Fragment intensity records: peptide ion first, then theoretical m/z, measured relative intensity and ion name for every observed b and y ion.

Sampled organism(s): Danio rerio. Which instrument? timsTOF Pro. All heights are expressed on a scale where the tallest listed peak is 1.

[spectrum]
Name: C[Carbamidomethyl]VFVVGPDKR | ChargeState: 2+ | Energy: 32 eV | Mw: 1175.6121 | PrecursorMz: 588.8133
| Peak m/z | Relative intensity | assignment |
| :--- | :--- | :--- |
| 260.106 | 0.16 | b2 |
| 303.214 | 0.87 | y2 |
| 407.175 | 0.38 | b3 |
| 418.241 | 0.36 | y3 |
| 506.243 | 0.46 | b4 |
| 515.294 | 0.10 | y4 |
| 572.315 | 1.00 | y5 |
| 605.312 | 0.19 | b5 |
| 671.383 | 0.53 | y6 |
| 759.386 | 0.20 | b7 |
| 770.452 | 0.45 | y7 |
| 917.520 | 0.60 | y8 |
| 1002.508 | 0.35 | b9 |
| 1016.589 | 0.30 | y9 |

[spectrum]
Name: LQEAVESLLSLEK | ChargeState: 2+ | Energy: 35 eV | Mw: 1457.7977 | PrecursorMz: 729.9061
| Peak m/z | Relative intensity | assignment |
| :--- | :--- | :--- |
| 242.150 | 1.00 | b2 |
| 276.155 | 0.18 | y2 |
| 371.193 | 0.38 | b3 |
| 389.239 | 0.41 | y3 |
| 442.230 | 0.68 | b4 |
| 476.271 | 0.34 | y4 |
| 541.298 | 0.37 | b5 |
| 589.356 | 0.44 | y5 |
| 670.341 | 0.26 | b6 |
| 702.440 | 0.40 | y6 |
| 757.373 | 0.31 | b7 |
| 789.472 | 0.75 | y7 |
| 870.457 | 0.28 | b8 |
| 918.514 | 0.83 | y8 |
| 983.541 | 0.08 | b9 |
| 1017.583 | 0.76 | y9 |
| 1088.620 | 0.18 | y10 |
| 1217.662 | 0.32 | y11 |
| 1345.721 | 0.23 | y12 |

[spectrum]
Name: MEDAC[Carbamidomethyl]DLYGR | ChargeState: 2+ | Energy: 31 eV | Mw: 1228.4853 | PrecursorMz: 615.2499
| Peak m/z | Relative intensity | assignment |
| :--- | :--- | :--- |
| 232.140 | 0.86 | y2 |
| 261.090 | 0.71 | b2 |
| 376.117 | 1.00 | b3 |
| 395.204 | 0.88 | y3 |
| 447.154 | 0.14 | b4 |
| 508.288 | 0.60 | y4 |
| 623.315 | 0.78 | y5 |
| 783.345 | 0.74 | y6 |
| 854.383 | 0.69 | y7 |
| 969.409 | 0.85 | y8 |
| 1098.452 | 0.35 | y9 |

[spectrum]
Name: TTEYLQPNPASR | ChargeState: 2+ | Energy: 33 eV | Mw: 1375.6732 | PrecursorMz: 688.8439
| Peak m/z | Relative intensity | assignment |
| :--- | :--- | :--- |
| 203.103 | 0.24 | b2 |
| 262.151 | 0.15 | y2 |
| 332.145 | 0.15 | b3 |
| 430.241 | 0.15 | y4 |
| 495.209 | 0.27 | b4 |
| 544.284 | 0.04 | y5 |
| 608.293 | 0.30 | b5 |
| 641.337 | 1.00 | y6 |
| 736.351 | 0.23 | b6 |
| 769.395 | 0.49 | y7 |
| 833.404 | 0.13 | b7 |
| 882.479 | 0.13 | y8 |
| 947.447 | 0.04 | b8 |
| 1045.542 | 0.05 | y9 |
| 1174.585 | 0.10 | y10 |

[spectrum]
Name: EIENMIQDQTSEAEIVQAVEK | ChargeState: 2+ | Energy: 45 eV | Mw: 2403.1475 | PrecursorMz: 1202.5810
| Peak m/z | Relative intensity | assignment |
| :--- | :--- | :--- |
| 372.177 | 0.15 | b3 |
| 375.224 | 0.18 | y3 |
| 446.261 | 0.63 | y4 |
| 486.219 | 1.00 | b4 |
| 574.320 | 0.68 | y5 |
| 617.260 | 0.68 | b5 |
| 673.388 | 0.78 | y6 |
| 730.344 | 0.47 | b6 |
| 786.472 | 0.33 | y7 |
| 858.403 | 0.55 | b7 |
| 915.515 | 0.15 | y8 |
| 973.430 | 0.45 | b8 |
| 986.552 | 0.15 | y9 |
| 1101.488 | 0.37 | b9 |
| 1202.536 | 0.50 | b10 |
| 1431.733 | 0.15 | y13 |

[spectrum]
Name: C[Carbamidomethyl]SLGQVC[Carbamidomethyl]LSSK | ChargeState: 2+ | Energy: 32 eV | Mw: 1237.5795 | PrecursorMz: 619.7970
| Peak m/z | Relative intensity | assignment |
| :--- | :--- | :--- |
| 234.145 | 0.39 | y2 |
| 248.070 | 0.70 | b2 |
| 321.177 | 1.00 | y3 |
| 361.154 | 0.94 | b3 |
| 418.175 | 0.27 | b4 |
| 434.261 | 0.34 | y4 |
| 546.234 | 0.35 | b5 |
| 594.292 | 0.92 | y5 |
| 645.302 | 0.15 | b6 |
| 693.360 | 0.44 | y6 |
| 821.419 | 0.23 | y7 |
| 878.440 | 0.45 | y8 |
| 918.417 | 0.07 | b8 |
| 991.524 | 0.33 | y9 |
| 1078.556 | 0.15 | y10 |
| 1092.481 | 0.21 | b10 |

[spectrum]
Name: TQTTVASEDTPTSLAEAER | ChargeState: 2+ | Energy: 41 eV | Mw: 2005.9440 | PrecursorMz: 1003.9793
| Peak m/z | Relative intensity | assignment |
| :--- | :--- | :--- |
| 304.162 | 0.67 | y2 |
| 331.161 | 1.00 | b3 |
| 375.199 | 0.56 | y3 |
| 432.209 | 0.64 | b4 |
| 504.241 | 0.53 | y4 |
| 531.277 | 0.74 | b5 |
| 575.278 | 0.76 | y5 |
| 602.314 | 0.74 | b6 |
| 688.362 | 0.13 | y6 |
| 689.346 | 0.64 | b7 |
| 775.394 | 0.16 | y7 |
| 818.389 | 0.53 | b8 |
| 933.416 | 0.46 | b9 |
| 973.495 | 0.73 | y9 |
| 1034.464 | 0.63 | b10 |
| 1074.543 | 0.30 | y10 |
| 1189.570 | 0.34 | y11 |
| 1318.612 | 0.30 | y12 |
| 1405.644 | 0.31 | y13 |
| 1503.717 | 0.13 | b15 |

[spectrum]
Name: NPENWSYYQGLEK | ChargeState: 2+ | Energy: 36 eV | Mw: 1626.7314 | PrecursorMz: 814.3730
| Peak m/z | Relative intensity | assignment |
| :--- | :--- | :--- |
| 276.155 | 0.48 | y2 |
| 341.146 | 0.57 | b3 |
| 389.239 | 0.34 | y3 |
| 446.261 | 0.57 | y4 |
| 455.188 | 0.93 | b4 |
| 641.268 | 0.96 | b5 |
| 737.383 | 0.45 | y6 |
| 900.446 | 1.00 | y7 |
| 987.478 | 0.16 | y8 |
| 1173.557 | 0.18 | y9 |

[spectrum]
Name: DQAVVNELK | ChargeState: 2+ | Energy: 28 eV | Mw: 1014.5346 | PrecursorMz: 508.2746
| Peak m/z | Relative intensity | assignment |
| :--- | :--- | :--- |
| 244.093 | 0.84 | b2 |
| 260.197 | 0.29 | y2 |
| 315.130 | 0.58 | b3 |
| 389.239 | 0.27 | y3 |
| 414.198 | 0.25 | b4 |
| 503.282 | 0.93 | y4 |
| 513.267 | 0.23 | b5 |
| 602.351 | 0.69 | y5 |
| 701.419 | 1.00 | y6 |
| 772.456 | 0.56 | y7 |

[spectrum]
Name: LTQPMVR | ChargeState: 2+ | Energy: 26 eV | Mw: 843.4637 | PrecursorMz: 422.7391
| Peak m/z | Relative intensity | assignment |
| :--- | :--- | :--- |
| 274.187 | 0.23 | y2 |
| 405.228 | 0.37 | y3 |
| 440.250 | 0.10 | b4 |
| 502.281 | 1.00 | y4 |
| 571.291 | 0.05 | b5 |
| 630.339 | 0.85 | y5 |
| 670.359 | 0.16 | b6 |
| 731.387 | 0.26 | y6 |

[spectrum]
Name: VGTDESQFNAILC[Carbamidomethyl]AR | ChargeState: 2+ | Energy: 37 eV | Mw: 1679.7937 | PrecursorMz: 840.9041
| Peak m/z | Relative intensity | assignment |
| :--- | :--- | :--- |
| 246.156 | 0.47 | y2 |
| 258.145 | 0.42 | b3 |
| 373.172 | 0.08 | b4 |
| 406.187 | 0.19 | y3 |
| 502.214 | 0.08 | b5 |
| 519.271 | 0.84 | y4 |
| 589.246 | 0.35 | b6 |
| 632.355 | 0.25 | y5 |
| 703.392 | 1.00 | y6 |
| 717.305 | 0.64 | b7 |
| 817.435 | 0.33 | y7 |
| 864.373 | 0.08 | b8 |
| 964.503 | 0.34 | y8 |
| 978.416 | 0.18 | b9 |
| 1049.453 | 0.61 | b10 |
| 1092.562 | 0.25 | y9 |
| 1162.537 | 0.18 | b11 |
| 1179.594 | 0.34 | y10 |
| 1435.652 | 0.08 | b13 |